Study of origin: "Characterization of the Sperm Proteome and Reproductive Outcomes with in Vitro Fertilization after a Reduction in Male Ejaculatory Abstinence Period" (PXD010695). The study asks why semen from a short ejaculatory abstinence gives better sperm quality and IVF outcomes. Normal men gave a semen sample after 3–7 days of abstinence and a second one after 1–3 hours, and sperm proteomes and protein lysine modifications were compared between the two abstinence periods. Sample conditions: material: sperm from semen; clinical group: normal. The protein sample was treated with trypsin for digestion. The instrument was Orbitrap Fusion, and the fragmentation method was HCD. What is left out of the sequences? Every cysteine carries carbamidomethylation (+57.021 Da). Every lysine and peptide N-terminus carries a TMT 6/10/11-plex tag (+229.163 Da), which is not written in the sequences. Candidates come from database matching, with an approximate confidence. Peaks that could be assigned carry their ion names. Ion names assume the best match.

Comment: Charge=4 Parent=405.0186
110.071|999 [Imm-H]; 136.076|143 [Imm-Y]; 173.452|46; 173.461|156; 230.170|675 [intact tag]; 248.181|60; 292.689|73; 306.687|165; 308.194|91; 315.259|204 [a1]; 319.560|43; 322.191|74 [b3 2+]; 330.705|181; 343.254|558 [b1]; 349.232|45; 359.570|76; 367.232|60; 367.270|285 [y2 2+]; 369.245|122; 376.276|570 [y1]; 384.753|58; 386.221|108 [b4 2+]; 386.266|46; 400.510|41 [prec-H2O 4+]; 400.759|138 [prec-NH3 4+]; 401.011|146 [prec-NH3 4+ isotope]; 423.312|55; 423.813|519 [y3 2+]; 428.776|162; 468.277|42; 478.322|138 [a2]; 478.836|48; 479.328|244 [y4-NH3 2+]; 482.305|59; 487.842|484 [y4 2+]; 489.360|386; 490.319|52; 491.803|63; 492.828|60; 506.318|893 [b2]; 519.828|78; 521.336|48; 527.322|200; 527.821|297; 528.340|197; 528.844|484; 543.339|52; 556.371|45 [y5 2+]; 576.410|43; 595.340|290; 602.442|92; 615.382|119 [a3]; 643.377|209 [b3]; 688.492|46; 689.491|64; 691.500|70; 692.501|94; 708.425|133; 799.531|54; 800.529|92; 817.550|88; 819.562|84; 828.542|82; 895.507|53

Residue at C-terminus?
Residue: lysine (K).

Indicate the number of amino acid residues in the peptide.
Residues: 7.

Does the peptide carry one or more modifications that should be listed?
No modifications to list.

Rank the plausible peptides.
IYHQLKK (high)